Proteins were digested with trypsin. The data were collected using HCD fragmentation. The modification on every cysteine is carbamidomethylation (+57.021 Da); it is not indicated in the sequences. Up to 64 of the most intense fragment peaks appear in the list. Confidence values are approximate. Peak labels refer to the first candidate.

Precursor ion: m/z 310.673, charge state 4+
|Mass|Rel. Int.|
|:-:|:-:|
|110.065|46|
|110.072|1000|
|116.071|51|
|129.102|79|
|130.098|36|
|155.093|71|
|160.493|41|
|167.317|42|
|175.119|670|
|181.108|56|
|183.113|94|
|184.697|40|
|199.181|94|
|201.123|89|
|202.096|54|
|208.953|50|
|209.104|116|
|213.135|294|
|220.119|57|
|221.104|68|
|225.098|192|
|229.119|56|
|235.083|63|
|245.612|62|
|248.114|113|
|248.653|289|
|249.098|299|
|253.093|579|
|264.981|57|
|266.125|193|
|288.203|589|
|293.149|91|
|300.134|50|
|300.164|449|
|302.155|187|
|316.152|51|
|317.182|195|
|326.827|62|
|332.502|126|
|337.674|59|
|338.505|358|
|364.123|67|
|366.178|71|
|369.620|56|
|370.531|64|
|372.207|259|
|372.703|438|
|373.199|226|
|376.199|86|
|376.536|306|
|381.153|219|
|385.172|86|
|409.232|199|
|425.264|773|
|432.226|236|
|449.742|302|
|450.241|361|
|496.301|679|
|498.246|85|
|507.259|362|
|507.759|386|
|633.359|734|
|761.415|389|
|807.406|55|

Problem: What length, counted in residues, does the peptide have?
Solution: Its length is 10 residues.

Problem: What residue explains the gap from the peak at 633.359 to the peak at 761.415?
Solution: Spacing 128.056 -> glutamine (Q), residue mass 128.059.

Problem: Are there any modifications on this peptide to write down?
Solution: No.

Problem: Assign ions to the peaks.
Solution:
m/z 175.119: y1
m/z 288.203: y2
m/z 425.264: y3
m/z 213.135: y3²⁺
m/z 496.301: y4
m/z 248.653: y4²⁺
m/z 633.359: y5
m/z 317.182: y5²⁺
m/z 761.415: y6
m/z 449.742: y7²⁺
m/z 300.164: y7³⁺
m/z 507.259: y8²⁺
m/z 338.505: y8³⁺
m/z 376.199: y9³⁺
m/z 372.703: y6-NH3²⁺
m/z 498.246: y8-H2O²⁺
m/z 199.181: a2
m/z 181.108: int(HA-CO)
m/z 201.123: int(LD-CO)
m/z 209.104: int(HA)
m/z 225.098: int(DH-CO)
m/z 229.119: int(LD)
m/z 253.093: int(DH)
m/z 266.125: int(HQ)
m/z 366.178: int(LDH)
m/z 381.153: int(DHQ)
m/z 110.072: immonium H
m/z 507.759: y8²⁺+i

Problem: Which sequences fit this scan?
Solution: LLDHQHAHIR (0.99)

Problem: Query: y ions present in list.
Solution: y1, y2, y3, y4, y5, y6, y7, y8 and y9.